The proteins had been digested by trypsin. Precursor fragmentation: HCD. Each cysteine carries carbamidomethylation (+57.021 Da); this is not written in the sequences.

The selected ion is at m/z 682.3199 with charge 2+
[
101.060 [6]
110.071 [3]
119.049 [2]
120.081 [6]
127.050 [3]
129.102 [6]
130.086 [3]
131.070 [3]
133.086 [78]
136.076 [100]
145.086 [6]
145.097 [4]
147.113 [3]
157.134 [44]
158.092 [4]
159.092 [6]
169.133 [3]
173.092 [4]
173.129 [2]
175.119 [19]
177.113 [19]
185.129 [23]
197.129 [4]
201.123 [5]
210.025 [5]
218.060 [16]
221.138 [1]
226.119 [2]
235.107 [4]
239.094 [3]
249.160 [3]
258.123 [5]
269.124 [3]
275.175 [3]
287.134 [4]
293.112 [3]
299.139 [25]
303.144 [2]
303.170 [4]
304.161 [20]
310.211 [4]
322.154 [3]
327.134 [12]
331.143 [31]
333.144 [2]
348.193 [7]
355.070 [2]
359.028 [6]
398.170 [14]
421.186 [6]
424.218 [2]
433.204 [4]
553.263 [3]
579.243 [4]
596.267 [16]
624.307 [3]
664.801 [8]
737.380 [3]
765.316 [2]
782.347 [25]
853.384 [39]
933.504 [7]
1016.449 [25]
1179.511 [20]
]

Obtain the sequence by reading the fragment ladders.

With m/z 682.3199 and charge 2+, the precursor has a neutral mass of 1362.625 Da.

In the y series, reading runs from the C-terminus and begins at water plus a proton (19.018):
y1 175.119: +156.101 = R
y2 304.161: +129.042 = E
y3 433.204: +129.043 = E
y4 596.267: +163.063 = Y
y5 782.347: +186.080 = W
y6 853.384: +71.037 = A
y7 1016.449: +163.065 = Y
y8 1179.511: +163.062 = Y
Gap from the last y ion to MH+: 184.12 = a gap consistent with A + L/I

b-ion series, N-terminus onward, starting at 1.007 (a proton):
b2 185.129: +184.122 = a gap consistent with A + L/I
b3 348.193: +163.064 = Y

That gives [184.122]YYAWYEER; these steps do not settle the rest.

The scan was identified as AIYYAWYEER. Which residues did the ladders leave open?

AI weighs 184.121, for the gap of 184.122.
Peptide mass: 1362.624 Da (calculated).

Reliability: 99%
Peak annotations: {"175.119": "y1", "304.161": "y2", "433.204": "y3", "596.267": "y4", "782.347": "y5", "853.384": "y6", "1016.449": "y7", "1179.511": "y8", "185.129": "b2", "348.193": "b3", "158.092": "y1-NH3", "287.134": "y2-NH3", "579.243": "y4-NH3", "765.316": "y5-NH3", "157.134": "a2", "235.107": "int(YA)", "258.123": "int(AW)", "293.112": "int(YE)", "299.139": "int(YY-CO)", "327.134": "int(YY)", "398.170": "int(YYA)", "421.186": "int(YAW)", "136.076": "immonium Y", "159.092": "immonium W"}